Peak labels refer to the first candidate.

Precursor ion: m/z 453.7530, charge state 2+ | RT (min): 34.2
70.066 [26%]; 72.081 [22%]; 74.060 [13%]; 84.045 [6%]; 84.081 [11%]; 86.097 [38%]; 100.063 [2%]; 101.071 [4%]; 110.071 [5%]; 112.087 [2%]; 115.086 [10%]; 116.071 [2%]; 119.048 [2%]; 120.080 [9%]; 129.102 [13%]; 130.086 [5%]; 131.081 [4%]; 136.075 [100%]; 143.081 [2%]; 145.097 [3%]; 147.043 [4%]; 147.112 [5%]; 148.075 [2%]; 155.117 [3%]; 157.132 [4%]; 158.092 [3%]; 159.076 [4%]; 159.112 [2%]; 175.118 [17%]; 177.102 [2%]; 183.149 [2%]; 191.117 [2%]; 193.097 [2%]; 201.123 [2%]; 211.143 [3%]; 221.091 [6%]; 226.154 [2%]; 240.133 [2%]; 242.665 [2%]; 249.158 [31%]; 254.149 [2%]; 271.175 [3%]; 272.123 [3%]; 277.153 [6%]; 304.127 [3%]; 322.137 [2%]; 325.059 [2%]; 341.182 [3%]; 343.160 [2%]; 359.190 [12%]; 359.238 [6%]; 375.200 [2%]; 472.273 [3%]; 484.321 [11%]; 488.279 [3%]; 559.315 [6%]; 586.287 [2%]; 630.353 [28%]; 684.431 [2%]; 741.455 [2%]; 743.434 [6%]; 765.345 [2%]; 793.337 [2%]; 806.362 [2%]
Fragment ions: immonium Y (136.075), immonium L/I (86.097), a2+ (249.158), y6+ (630.353), y1+ (175.118), int. AA-CO (115.086), y5+ (559.315), immonium E-H2O (84.045), y7+ (743.434), y3+ (359.238), b2+ (277.153), y1-NH3+ (158.092), int. AAE (272.123), y2-NH3+ (271.175), y4+ (488.279), immonium R-NH3 (112.087), int. AA (143.081), int. AAEA (343.160)
Suggested sequence: YLAAEALR (confident, 99%)
PTMs: none | Elemental formula: C41H67N11O12 | Theoretical neutral mass: 905.4971 Da | Precursor mass error: -6.2 ppm | Protein match: HEAT repeat domain-containing protein (NITMOv2_1090, A0A0K2G975) | Precursor neutral mass: 905.491 Da | Order not fixed by the main ion series: A6-L7

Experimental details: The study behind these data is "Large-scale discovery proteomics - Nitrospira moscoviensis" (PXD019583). This one is from Nitrospira moscoviensis. Sample details: run type: fraction series; strain: M-1; genome: NZ_CP011801.1; material: cells; medium: NOB mineral salts medium with nitrite; setting: membrane bioreactor, steady state; extract: soluble protein fraction, high pH reversed-phase fractionated; fraction: high pH fraction 3. Proteolysis: trypsin. Instrument = Q Exactive.